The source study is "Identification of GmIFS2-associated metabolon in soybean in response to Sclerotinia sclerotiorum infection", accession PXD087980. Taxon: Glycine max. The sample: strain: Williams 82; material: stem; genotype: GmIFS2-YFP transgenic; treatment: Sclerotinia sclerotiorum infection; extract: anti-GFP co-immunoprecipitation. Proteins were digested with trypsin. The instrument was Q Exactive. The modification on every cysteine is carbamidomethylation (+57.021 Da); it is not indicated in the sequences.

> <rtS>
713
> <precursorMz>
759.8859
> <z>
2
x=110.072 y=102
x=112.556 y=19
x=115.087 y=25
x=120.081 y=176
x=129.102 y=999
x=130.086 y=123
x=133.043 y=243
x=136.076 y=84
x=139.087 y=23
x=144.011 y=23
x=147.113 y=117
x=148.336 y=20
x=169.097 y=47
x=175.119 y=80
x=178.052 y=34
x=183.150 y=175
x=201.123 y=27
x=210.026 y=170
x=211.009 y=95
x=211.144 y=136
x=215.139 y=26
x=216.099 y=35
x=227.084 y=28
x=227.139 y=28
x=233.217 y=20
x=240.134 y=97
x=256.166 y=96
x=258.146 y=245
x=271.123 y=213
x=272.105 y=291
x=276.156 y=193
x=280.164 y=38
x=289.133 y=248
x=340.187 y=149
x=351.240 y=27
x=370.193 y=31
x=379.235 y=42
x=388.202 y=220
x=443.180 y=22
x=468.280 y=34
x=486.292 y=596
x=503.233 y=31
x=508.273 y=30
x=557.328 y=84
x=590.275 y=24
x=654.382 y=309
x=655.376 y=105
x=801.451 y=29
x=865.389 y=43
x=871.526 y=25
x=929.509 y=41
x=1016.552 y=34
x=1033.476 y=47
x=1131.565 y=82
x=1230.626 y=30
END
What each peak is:
y1	147.113
y2	276.156
y4	486.292
y5	557.328
y6	654.382
y7	801.451
y9	929.509
y10	1016.552
y11	1131.565
y12	1230.626
b2	289.133
b3	388.202
b4	503.233
b8	865.389
b10	1033.476
y1-H2O	129.102
y1-NH3	130.086
y2-H2O	258.146
y4-H2O	468.280
b2-H2O	271.123
b2-NH3	272.105
b3-H2O	370.193
a1	133.043
internal-PA	169.097
internal-PI-CO	183.150
internal-PI	211.144
internal-SGA	216.099
internal-PIE	340.187
internal-PAPI	379.235
internal-PAPIE	508.273
immonium F	120.081
Leading candidate: CKVN(+0.98)SGAFPAPIEK
Certainty: 99%
Theoretical neutral mass: 1517.7548 Da
Order taken from the database: C1-K2, G6-A7, P11-I12